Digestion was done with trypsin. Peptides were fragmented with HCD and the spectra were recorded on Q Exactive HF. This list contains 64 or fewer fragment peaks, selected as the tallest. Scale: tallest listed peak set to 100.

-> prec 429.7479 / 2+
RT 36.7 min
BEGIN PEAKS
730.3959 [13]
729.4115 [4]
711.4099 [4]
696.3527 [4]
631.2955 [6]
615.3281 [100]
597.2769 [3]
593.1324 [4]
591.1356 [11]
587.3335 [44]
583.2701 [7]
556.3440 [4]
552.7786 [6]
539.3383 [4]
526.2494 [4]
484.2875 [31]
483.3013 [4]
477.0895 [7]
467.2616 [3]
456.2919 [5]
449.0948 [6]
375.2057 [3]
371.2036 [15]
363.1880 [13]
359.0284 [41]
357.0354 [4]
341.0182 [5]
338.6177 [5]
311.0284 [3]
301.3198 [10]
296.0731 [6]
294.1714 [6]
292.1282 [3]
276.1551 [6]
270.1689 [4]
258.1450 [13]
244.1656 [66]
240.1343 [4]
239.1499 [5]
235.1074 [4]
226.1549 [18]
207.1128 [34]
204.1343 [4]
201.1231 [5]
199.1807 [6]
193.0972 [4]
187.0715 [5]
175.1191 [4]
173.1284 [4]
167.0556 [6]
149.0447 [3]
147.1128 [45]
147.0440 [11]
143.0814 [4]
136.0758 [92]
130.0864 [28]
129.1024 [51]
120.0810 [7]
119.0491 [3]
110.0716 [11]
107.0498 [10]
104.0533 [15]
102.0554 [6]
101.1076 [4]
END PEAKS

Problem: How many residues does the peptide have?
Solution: The peptide is 7 residues long.

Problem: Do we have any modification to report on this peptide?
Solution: No, nothing to report.

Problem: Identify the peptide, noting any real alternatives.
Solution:
#1 VRDLMPK: strong

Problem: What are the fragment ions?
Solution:
| m/z | ion |
|---|---|
| 615.3281 | b5 |
| 244.1656 | y2 |
| 129.1024 | y1-H2O |
| 147.1128 | y1 |
| 587.3335 | a5 |
| 484.2875 | b4 |
| 130.0864 | y1-NH3 |
| 226.1549 | y2-H2O |
| 104.0533 | M immonium |
| 371.2036 | b3 |
| 239.1499 | b2-NH3 |
| 456.2919 | a4 |
| 101.1076 | K immonium |
| 467.2616 | b4-NH3 |
| 375.2057 | y3 |

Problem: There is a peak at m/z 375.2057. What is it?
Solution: The ion y3 accounts for m/z 375.2057: the last 3 residues (MPK), charge 1+.

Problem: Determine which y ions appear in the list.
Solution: y1, y2 and y3.

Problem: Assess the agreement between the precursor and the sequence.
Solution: We calculate m/z 429.7469, so the error is +2.3 ppm.

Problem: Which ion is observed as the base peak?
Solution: m/z 615.3281 is due to b5, that is, the first 5 residues (VRDLM), charge 1+.